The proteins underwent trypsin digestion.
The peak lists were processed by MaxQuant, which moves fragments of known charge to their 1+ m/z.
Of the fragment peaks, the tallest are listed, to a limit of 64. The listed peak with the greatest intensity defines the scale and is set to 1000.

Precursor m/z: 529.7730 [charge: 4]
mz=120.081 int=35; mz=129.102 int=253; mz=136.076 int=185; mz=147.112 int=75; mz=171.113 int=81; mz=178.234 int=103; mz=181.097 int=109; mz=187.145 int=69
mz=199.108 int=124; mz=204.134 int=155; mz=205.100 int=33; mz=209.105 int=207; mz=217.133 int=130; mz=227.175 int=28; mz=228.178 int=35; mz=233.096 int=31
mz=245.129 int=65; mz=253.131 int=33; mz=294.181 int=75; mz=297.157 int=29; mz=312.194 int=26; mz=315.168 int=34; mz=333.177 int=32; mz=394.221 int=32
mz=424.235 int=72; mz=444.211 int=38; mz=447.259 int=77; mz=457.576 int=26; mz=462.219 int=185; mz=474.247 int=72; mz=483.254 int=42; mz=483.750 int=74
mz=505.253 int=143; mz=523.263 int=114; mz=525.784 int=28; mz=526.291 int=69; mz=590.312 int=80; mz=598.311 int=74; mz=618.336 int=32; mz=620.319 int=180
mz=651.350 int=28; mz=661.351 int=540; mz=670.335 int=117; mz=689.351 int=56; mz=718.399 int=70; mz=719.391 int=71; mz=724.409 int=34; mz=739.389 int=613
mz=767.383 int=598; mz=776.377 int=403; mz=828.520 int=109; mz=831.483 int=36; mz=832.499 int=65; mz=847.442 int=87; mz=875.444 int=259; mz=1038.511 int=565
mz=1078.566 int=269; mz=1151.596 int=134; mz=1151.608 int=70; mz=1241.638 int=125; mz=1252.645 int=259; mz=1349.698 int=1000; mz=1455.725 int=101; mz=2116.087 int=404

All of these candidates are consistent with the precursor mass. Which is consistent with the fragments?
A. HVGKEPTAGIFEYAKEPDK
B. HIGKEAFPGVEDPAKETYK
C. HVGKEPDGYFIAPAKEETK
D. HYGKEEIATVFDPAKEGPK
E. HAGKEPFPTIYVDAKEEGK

E, which is HAGKEPFPTIYVDAKEEGK. Counting the matched b and y ions gives 2 for A, 4 for B, 1 for C, 1 for D and 20 for E.

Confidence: 99%
Assignments: y1 at 147.112; y2 at 204.134; y3 at 333.177; y4 at 462.219; y5 at 590.312; y6 at 661.351; y7 at 776.377; y8 at 875.444; y9 at 1038.511; y10 at 1151.596; y11 at 1252.645; y12 at 1349.698; b2 at 209.105; b4 at 394.221; b5 at 523.263; b6 at 620.319; b7 at 767.383; b10 at 1078.566; b11 at 1241.638; b13 at 1455.725; y1-H2O at 129.102; y3-H2O at 315.168; y4-H2O at 444.211; b5-H2O at 505.253; b5-H2O++ at 253.131; b9-H2O++ at 474.247; a7 at 739.389; int(PT-CO) at 171.113; int(PT-H2O) at 181.097; int(PT) at 199.108; int(PF-CO) at 217.133; int(PF) at 245.129; int(PTI-H2O) at 294.181; int(PTI) at 312.194; int(PTIYVD) at 689.351; Imm-F at 120.081; Imm-Y at 136.076